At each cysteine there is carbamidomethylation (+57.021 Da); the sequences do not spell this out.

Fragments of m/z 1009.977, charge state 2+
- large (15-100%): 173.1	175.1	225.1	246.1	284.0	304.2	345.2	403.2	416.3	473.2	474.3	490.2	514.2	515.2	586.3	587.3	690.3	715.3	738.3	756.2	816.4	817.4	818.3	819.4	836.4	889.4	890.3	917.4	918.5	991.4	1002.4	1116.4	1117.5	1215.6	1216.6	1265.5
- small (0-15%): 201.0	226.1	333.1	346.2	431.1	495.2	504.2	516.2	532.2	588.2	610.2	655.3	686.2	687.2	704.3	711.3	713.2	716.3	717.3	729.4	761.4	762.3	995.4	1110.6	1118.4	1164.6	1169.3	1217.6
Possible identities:
* SIDGCDGVVNLAGASIADER: secure
Molecular formula: C81H135N25O33S | Calculated mass: 2017.9375 Da | Backbone bonds with an ion: 11 of 19 | Protein: NAD-dependent epimerase/dehydratase (Tery_3948, Q10XP8) | Residues: 65-84 | Observed mass: 2017.939 Da | Residues whose order the peaks leave open: S1-I2, D3-V8, S15-I16, A17-D18
Fragment assignments: 175.1 = y1, 304.2 = y2, 490.2 = y4, 690.3 = y6, 761.4 = y7, 818.3 = y8, 889.4 = y9, 1002.4 = y10, 1116.4 = y11, 1215.6 = y12, 201.0 = b2, 473.2 = y4-NH3, 586.3 = y5-NH3, 515.2 = b5-H2O, 687.2 = b7-H2O, 173.1 = a2, 345.2 = a4, 474.3 = y4-NH3 iso1, 587.3 = y5-NH3 iso1, 890.3 = y9 iso1, 1117.5 = y11 iso1, 1216.6 = y12 iso1

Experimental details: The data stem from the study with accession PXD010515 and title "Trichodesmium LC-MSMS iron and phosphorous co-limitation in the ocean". The sample derives from Trichodesmium erythraeum IMS101. Sample details: strain: IMS101. Protein cleavage by trypsin. Spectra were acquired on Orbitrap Fusion. Fragments were measured at unit resolution, so match them within 0.5 m/z.